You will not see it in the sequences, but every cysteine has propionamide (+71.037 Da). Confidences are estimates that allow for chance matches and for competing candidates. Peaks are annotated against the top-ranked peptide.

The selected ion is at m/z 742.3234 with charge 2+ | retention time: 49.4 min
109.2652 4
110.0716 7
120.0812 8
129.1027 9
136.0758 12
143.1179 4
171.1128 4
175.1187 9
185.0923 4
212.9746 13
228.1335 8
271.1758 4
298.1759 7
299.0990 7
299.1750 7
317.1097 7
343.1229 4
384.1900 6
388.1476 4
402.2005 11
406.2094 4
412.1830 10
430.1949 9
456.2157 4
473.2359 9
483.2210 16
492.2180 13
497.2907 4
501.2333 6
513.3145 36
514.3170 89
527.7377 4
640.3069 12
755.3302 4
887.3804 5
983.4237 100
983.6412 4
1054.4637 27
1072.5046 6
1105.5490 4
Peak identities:
120.0812  imm F
143.1179  int. GL-CO
171.1128  int. GL
175.1187  y1
228.1335  int. GGL
299.0990  b4-H2O
299.1750  int. GGLA
317.1097  b4
402.2005  a5
406.2094  y4
412.1830  b5-H2O
430.1949  b5
473.2359  a6
483.2210  b6-H2O
492.2180  y9 2+
501.2333  b6
527.7377  y10 2+
640.3069  y6
755.3302  y7
983.4237  y9
1054.4637  y10
ID: SDGGLAPMDSFSGSR (confidence 0.90)
Modifications: none
Monoisotopic mass: 1482.6409 Da
Error: -5.8 ppm
Bond coverage: 7 of 14
From protein: 5-oxoprolinase (OPLAH, Q75WB5)
Residues: 270-284
Species: Bos taurus
Precursor neutral mass: 1482.632 Da
Order taken from the database: S1-G4, P7-M8, S10-F11, S12-S14

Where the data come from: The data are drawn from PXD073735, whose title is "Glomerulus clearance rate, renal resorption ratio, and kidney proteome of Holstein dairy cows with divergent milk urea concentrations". The specimen is from Bos taurus. Sample conditions: strain: German Holstein; material: kidney cortex and medulla; medium: total mixed ration, 15% crude protein. The enzyme used for digestion was trypsin. Note that the instrument was Q Exactive HF.